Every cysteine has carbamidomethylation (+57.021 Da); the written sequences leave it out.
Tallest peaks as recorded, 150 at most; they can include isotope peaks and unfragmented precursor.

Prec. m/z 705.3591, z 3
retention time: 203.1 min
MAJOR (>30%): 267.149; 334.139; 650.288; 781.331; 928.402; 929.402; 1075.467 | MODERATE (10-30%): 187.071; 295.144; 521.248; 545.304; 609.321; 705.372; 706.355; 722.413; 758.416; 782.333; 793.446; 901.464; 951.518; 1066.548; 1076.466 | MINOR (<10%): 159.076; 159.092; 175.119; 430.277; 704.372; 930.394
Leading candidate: WFRVPSQFDGTALSFEVK (prob. 0.90)
PTMs: none; Calculated monoisotopic mass: 2113.0633 Da; Error: -3.7 ppm; Observed mass: 2113.055 Da
Peaks accounted for: 159.092 = imm W | 609.321 = y5 | 722.413 = y6 | 793.446 = y7 | 901.464 = b7 | 951.518 = y9 | 1066.548 = y10

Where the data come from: In terms of species, the sample is from Pseudomonas putida KT2440. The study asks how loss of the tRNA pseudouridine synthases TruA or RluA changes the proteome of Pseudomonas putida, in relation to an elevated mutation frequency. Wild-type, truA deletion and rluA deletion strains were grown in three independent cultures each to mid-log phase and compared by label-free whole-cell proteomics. Experimental condition: strain: PaW85 (KT2440 isogenic); material: whole cells; genotype: rluA deletion; medium: M9 glucose + casamino acids; time: mid-log phase. Digested with trypsin. Analysis was carried out on LTQ Orbitrap XL.